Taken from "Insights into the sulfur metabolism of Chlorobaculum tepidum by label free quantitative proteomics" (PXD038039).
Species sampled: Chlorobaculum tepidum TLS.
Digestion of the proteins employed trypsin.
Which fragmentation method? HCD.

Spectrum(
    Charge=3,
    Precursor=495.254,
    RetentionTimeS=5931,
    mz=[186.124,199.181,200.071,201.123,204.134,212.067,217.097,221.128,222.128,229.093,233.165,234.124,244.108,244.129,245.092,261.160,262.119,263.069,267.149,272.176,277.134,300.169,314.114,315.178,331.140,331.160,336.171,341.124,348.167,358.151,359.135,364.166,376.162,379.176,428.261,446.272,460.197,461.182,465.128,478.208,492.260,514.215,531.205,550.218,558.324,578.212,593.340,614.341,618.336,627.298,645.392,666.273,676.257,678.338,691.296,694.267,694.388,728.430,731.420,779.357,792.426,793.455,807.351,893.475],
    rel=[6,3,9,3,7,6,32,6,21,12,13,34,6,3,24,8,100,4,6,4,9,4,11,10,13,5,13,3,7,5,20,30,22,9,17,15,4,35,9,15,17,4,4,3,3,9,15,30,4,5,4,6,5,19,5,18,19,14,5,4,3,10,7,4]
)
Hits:
  M(+15.99)DSDLIVTFGGGKK	0.90
PTMs: oxidation on M1
Molecular formula: C64H106N16O22S
Calculated mass: 1482.7388 Da
Cleavages seen: 7 of 13
From protein: Osmotically inducible protein C (CT0949, Q8KDU5)
Protein positions: 1-14
Taxon: Chlorobaculum tepidum
Order not fixed by the main ion series: M1-D2, S3-D4, G10-K14
Peak labels: 446.272 y5+, 593.340 y6+, 694.388 y7+, 793.455 y8+, 263.069 b2+, 465.128 b4+, 578.212 b5+, 691.296 b6+, 514.215 b5-CH4SO+, 627.298 b6-CH4SO+, 550.218 a5+
Likely interfering peptide: KDDDGYIWIM(+15.99)GR/3 at m/z 495.57, with 244.129 b2+, 379.176 y3+, 492.260 y4+, 531.205 b5+, 678.338 y5+, 694.267 b6+, 807.351 b7+